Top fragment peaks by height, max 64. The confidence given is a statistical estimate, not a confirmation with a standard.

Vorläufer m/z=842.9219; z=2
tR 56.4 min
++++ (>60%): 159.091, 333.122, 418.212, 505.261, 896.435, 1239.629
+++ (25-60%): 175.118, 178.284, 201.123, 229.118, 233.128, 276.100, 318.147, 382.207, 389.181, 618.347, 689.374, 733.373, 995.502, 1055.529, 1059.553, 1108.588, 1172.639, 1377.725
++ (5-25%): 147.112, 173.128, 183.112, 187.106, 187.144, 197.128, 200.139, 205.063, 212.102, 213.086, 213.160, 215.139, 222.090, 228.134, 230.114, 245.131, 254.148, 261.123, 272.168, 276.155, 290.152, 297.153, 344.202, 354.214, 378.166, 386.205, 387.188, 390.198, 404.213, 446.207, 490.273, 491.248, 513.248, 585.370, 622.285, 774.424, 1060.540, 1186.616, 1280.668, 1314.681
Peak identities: y1 = 147.112, b3-CH4SO = 212.102, b3 = 276.100, y2 = 276.155, M[+15.9949]GI internal = 318.147, b4 = 333.122, MLV internal = 344.202, VYD internal = 378.166, b5-CH4SO = 382.207, y3-H2O = 386.205, y3-NH3 = 387.188, y3 = 404.213, a5 = 418.212, b5 = 446.207, LVYD internal = 491.248, y4 = 505.261, b6-CH4SO = 513.248, y5 = 618.347, y6 = 733.373, y7 = 896.435, y8 = 995.502, y9 = 1108.588, y10 = 1239.629
Call: GAM[+15.9949]GIMLVYDITQEK (0.99)
Elemental formula: C73H121N17O24S2; Theoretical neutral mass: 1683.8212 Da; Mass error: +4.8 ppm; Intensity explained: 47%; Backbone bonds with an ion: 12 of 14; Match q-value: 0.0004; Residues whose order the peaks leave open: G1-M3

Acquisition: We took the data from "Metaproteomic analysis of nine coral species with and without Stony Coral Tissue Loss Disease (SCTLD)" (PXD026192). Recorded for this sample: organism: Dichocoenia stokesii; material: coral nubbin (tissue with skeleton). Protein digestion was performed with trypsin. Instrument | Orbitrap Fusion Lumos.